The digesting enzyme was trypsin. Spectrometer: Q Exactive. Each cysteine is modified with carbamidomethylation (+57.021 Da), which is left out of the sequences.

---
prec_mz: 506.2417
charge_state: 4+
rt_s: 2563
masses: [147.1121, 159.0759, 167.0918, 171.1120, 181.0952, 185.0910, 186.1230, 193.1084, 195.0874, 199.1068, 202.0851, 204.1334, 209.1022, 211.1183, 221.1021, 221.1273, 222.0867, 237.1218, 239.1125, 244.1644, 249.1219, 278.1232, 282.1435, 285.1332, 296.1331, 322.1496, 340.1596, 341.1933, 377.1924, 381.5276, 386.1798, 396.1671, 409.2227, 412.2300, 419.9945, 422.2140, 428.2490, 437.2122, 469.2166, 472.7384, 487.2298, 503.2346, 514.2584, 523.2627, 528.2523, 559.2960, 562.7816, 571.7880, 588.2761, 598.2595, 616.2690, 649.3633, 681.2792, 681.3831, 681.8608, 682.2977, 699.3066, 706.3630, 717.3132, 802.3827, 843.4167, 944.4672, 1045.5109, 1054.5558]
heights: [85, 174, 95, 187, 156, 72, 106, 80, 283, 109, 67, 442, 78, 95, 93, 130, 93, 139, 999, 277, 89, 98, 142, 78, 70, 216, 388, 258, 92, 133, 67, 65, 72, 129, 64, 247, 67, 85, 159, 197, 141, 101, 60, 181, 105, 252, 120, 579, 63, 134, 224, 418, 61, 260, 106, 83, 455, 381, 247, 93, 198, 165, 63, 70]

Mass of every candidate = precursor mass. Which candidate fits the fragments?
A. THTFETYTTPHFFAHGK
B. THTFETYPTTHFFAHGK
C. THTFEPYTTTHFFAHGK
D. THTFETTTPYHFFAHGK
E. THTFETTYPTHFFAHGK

B, that is, THTFETYPTTHFFAHGK.

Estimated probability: 99%
Explained peaks:
b2	239.1125
y10^2	571.7880
b6-H2O	699.3066
y2	204.1334
b3	340.1596
y6	706.3630
int HG	195.0874
y3	341.1933
y5	559.2960
b6	717.3132
y7^2	422.2140
b5	616.2690
b3-H2O	322.1496
y7	843.4167
y8^2	472.7384
int PT-CO	171.1120
y9^2	523.2627
y8	944.4672
b4-H2O	469.2166
int PT-H2O	181.0952
b4	487.2298
b5-H2O	598.2595
y10^3	381.5276
int TF-CO	221.1273
y4	412.2300
y10-H2O^2	562.7816
int PT	199.1068
y2-H2O	186.1230
int HFFA	503.2346
int HG-CO	167.0918
a2	211.1183
b2-H2O	221.1021
int TF	249.1219
y1	147.1121
int PTTH	437.2122
int HF	285.1332
int AH	209.1022
int HTF	386.1798
y9	1045.5109
a5	588.2761
y9-H2O^2	514.2584